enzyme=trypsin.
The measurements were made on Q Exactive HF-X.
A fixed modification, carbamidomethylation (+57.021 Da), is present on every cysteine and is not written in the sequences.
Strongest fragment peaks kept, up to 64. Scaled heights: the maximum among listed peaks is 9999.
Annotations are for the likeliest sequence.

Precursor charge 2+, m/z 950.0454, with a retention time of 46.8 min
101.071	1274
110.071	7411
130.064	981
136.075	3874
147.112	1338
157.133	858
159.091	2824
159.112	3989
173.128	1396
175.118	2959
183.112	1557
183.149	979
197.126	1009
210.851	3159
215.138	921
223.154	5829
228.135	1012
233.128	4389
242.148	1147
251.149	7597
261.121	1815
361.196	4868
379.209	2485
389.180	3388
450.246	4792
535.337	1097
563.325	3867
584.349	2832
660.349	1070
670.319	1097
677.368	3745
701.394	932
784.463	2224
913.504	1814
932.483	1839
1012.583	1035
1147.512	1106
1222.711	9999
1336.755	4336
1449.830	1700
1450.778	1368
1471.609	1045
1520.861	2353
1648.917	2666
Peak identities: 101.07 = imm Q | 110.07 = imm H | 175.12 = y_1+ | 223.15 = a_2+ | 228.14 = internal LN | 242.15 = internal LQ | 251.15 = b_2+ | 361.20 = b_3-H2O+ | 379.21 = b_3+ | 450.25 = b_4+ | 563.33 = b_5+ | 584.35 = y_5+ | 660.35 = b_6-NH3+ | 677.37 = b_6+ | 784.46 = y_7+ | 913.50 = y_8+ | 1012.58 = y_9+ | 1222.71 = y_11+ | 1336.76 = y_12+ | 1449.83 = y_13+ | 1520.86 = y_14+ | 1648.92 = y_15+
Best match: HLQALNPLVESIPLAQR
Probability: 0.99
Intensity explained: 65%
Bond coverage: 10 of 16
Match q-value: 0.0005
Measured neutral mass: 1898.076 Da
Order taken from the database: H1-L2, P7-L8, S11-I12, P13-Q16